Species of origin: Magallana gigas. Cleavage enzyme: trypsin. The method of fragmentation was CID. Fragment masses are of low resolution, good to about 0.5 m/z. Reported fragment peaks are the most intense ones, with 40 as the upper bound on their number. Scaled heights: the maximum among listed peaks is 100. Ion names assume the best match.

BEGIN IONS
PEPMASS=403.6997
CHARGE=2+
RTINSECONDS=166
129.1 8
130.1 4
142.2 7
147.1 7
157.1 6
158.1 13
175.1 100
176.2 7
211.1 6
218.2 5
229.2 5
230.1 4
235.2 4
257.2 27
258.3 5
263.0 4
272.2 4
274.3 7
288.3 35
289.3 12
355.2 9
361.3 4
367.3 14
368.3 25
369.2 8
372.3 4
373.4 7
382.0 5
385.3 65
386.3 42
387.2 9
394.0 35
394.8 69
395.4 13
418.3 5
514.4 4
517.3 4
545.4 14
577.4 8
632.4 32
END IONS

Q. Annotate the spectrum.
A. 218.2 = y2; 418.3 = y4; 517.3 = y5; 632.4 = y6; 175.1 = b2; 129.1 = y1-H2O; 157.1 = b2-H2O; 158.1 = b2-NH3; 394.8 = precursor-H2O++

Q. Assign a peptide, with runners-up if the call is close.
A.
1) SSDVEAAK | 0.99

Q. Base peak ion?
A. That's b2 at m/z 175.1, in other words the first 2 residues (SS), charge 1+.